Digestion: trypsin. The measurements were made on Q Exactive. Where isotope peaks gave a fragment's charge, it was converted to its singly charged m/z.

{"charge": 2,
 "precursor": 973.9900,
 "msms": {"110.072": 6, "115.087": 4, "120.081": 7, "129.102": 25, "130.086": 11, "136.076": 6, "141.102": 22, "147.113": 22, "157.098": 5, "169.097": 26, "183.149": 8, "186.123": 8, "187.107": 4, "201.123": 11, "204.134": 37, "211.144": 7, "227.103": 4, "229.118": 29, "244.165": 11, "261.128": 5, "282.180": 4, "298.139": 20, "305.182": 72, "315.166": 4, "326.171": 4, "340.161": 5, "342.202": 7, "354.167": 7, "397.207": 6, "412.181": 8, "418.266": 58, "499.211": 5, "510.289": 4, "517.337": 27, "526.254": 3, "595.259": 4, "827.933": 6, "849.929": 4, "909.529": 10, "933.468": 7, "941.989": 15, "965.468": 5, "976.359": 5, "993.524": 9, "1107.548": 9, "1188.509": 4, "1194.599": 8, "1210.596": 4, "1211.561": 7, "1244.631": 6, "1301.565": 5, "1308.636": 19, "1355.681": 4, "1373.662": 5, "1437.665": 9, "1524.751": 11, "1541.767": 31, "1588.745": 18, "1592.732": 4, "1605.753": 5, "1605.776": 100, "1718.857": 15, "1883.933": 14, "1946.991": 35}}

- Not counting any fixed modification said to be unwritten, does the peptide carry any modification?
  Yes. Present: oxidation on M12.

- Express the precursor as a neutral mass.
  Result 1945.965 Da; calc: (m/z − 1.00728) × 2.

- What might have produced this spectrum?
  IDLPAENSNSEM(ox)IVITGK [99%]

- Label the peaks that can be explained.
  147.113 y1 | 204.134 y2 | 305.182 y3 | 418.266 y4 | 517.337 y5 | 993.524 y9 | 1194.599 y11 | 1308.636 y12 | 1605.776 y15 | 1718.857 y16 | 229.118 b2 | 342.202 b3 | 510.289 b5 | 129.102 y1-H2O | 130.086 y1-NH3 | 186.123 y2-H2O | 187.107 y2-NH3 | 1588.745 y15-NH3 | 201.123 a2 | 941.989 parent-CH4SO^2 | 965.468 parent-NH3^2 | 141.102 int. PA-CO | 169.097 int. PA | 183.149 int. LP-CO | 211.144 int. LP | 261.128 int. M(ox)I | 282.180 int. LPA | 298.139 int. PAE | 326.171 int. DLP | 397.207 int. DLPA | 412.181 int. PAEN | 499.211 int. PAENS

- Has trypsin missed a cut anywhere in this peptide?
  No site was missed.

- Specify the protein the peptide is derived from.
  Vigilin (hdlbpa, A0A8M2BDG6), residues 618 to 635.

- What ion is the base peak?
  Peak at m/z 1605.776, assigned y15: the last 15 residues (PAENSNSEMIVITGK), charge 1+.